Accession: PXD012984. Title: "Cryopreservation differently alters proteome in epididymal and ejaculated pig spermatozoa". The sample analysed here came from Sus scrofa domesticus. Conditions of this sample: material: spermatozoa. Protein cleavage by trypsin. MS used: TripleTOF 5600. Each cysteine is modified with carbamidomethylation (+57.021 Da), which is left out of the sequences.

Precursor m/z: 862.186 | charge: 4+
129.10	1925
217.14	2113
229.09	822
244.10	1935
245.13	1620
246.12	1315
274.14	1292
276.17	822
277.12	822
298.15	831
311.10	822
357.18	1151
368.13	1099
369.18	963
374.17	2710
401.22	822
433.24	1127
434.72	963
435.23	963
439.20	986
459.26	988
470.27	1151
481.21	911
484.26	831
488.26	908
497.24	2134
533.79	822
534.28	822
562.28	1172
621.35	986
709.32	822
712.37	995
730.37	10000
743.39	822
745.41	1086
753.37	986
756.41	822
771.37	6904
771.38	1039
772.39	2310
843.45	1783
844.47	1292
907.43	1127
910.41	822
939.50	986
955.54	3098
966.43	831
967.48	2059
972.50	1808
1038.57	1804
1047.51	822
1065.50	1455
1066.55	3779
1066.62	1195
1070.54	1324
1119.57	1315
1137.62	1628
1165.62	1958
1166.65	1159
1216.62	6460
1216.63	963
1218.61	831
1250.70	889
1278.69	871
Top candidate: SAIRDNNPVVVLENELM[Oxidation]YGVPFELPAEAQSK
Estimated probability: 90%
PTMs: oxidation on M17 | Molecular formula: C152H241N39O50S | Monoisotopic mass: 3444.7235 Da | Source protein: Pyruvate dehydrogenase E1 component subunit beta (PDHB, A0A8D1B2N4) | Taxon: Sus scrofa | Observed mass: 3444.715 Da | Residues whose order the peaks leave open: S1-N7, E13-V20, P25-A26, A28-K31
Ions assigned:
730.37 y7
771.37 b7
1216.62 y11
1066.55 b10
374.17 internal PFE
497.24 internal PAEAQ
967.48 b9
1165.62 b11
129.10 y1-H2O
972.50 y9
1038.57 a10
843.45 y8
245.13 internal PF
1119.57 y10
562.28 y5
357.18 y7-NH3++
433.24 y4
712.37 y7-H2O
753.37 b7-H2O
939.50 a9
369.18 internal PAEA
434.72 b8++
1278.69 b12
484.26 b9++
533.79 b10++
311.10 internal M[Oxidation]Y
401.22 internal GVPF